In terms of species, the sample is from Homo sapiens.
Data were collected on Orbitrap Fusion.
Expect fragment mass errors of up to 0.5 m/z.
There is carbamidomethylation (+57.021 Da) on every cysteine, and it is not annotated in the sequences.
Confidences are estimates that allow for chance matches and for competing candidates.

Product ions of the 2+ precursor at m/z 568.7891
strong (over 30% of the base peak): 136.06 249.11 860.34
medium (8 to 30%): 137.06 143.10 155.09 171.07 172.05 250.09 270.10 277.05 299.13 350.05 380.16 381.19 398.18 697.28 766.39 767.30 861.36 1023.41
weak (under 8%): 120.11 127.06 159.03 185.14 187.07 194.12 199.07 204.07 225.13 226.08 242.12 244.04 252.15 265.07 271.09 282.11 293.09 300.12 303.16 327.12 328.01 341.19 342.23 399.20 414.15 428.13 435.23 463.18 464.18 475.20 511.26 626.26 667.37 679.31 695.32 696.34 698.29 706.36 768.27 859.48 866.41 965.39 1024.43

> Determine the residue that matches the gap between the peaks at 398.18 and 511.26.
Spacing 113.08 -> leucine or isoleucine (L/I), residue mass 113.08.

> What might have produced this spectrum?
LYYEGLQDK(+8.01)
P(correct): 99%

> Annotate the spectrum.
Y immonium at 136.06; a2 at 249.11; y7 at 860.34; y7 13C at 861.36; y6 at 697.28; b2 at 277.05; y2 at 270.10; y3 at 398.18; y1 at 155.09; y3-17 at 381.19; y8 at 1023.41; y3-18 at 380.16; y6 13C at 698.29; y6-18 at 679.31; y8 13C at 1024.43; b5 at 626.26; y4 at 511.26; y3 13C at 399.20; y2-18 at 252.15; b8-17 at 965.39

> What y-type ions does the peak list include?
y1, y2, y3, y4, y6, y7 and y8.

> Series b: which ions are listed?
b2 and b5.